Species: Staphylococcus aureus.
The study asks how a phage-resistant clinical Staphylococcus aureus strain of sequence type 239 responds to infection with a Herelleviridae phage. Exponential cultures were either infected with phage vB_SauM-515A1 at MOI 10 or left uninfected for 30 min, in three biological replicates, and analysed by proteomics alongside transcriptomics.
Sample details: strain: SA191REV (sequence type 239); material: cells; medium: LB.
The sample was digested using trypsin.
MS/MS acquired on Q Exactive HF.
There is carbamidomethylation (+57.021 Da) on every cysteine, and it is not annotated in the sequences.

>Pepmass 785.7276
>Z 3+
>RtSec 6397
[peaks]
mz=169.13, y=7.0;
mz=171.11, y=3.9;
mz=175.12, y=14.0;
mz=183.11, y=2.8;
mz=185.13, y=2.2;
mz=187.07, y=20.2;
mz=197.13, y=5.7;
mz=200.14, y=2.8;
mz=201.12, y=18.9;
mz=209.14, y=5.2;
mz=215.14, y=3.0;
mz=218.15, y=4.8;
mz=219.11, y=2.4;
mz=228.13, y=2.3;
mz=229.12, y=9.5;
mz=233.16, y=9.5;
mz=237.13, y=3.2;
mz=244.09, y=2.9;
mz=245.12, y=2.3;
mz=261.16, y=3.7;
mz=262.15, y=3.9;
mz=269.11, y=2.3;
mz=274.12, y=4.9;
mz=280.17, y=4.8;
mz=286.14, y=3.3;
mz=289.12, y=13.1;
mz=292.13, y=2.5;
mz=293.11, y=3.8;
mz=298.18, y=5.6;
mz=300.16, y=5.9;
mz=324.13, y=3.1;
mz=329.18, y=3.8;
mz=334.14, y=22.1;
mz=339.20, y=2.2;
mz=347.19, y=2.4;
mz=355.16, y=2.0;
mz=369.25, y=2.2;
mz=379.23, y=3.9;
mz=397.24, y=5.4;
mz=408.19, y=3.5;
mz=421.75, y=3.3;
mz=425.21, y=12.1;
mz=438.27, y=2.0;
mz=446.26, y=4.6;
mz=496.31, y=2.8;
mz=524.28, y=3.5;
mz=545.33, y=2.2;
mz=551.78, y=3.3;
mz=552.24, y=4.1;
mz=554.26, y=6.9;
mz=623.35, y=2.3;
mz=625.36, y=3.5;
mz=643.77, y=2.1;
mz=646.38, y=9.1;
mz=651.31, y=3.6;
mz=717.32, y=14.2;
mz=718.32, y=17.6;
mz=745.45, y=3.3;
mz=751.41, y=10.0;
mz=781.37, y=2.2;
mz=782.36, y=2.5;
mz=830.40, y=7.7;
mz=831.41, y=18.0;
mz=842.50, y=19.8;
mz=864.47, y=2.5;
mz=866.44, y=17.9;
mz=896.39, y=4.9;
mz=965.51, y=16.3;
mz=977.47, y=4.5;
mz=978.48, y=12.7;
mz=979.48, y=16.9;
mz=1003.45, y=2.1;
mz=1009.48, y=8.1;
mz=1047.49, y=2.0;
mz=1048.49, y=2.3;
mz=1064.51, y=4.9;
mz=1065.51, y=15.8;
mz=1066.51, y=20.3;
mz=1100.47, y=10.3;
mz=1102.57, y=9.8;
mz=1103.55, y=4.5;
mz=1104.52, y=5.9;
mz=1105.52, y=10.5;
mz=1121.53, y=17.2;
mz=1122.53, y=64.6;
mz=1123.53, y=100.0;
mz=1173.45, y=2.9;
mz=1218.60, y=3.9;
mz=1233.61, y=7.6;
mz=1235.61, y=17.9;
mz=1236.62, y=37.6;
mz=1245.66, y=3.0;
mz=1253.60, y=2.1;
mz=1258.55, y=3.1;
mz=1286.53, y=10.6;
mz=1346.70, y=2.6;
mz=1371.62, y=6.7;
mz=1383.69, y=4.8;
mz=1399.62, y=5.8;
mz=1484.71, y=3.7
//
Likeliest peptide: DIGEHVMNLLMHVDQVSYVR
Assignment confidence: near certain, 99%
Modified residues: none
Elemental formula: C102H163N29O31S2
Calculated monoisotopic mass: 2354.1511 Da
Mass error: +4.2 ppm
Intensity explained: 18%
Cleavages seen: 15 of 19
Protein match: Transcriptional repressor NrdR (nrdR, P67315)
Position in protein: 107-126
Taxon: Staphylococcus aureus
Precursor neutral mass: 2354.161 Da
Peak labels:
| m/z | ion |
|---|---|
| 175.12 | y(1) |
| 524.28 | y(4) |
| 623.35 | y(5) |
| 751.41 | y(6) |
| 866.44 | y(7) |
| 965.51 | y(8) |
| 1102.57 | y(9) |
| 551.78 | y(9) 2+ |
| 1233.61 | y(10) |
| 1346.70 | y(11) |
| 229.12 | b(2) |
| 286.14 | b(3) |
| 552.24 | b(5) |
| 651.31 | b(6) |
| 782.36 | b(7) |
| 896.39 | b(8) |
| 1009.48 | b(9) |
| 1253.60 | b(11) |
| 201.12 | a(2) |
| 300.16 | int IGE |
| 324.13 | int GEH |
Further peaks fit a co-eluting peptide: DAFLGSFLYEYSR, 2+, precursor 784.37. Ions: b(2) 187.07, y(2) 262.15, b(3) 334.14, y(3) 425.21, y(4) 554.26, y(5) 717.32, y(6) 830.40, y(7) 977.47, y(8) 1064.51, y(9) 1121.53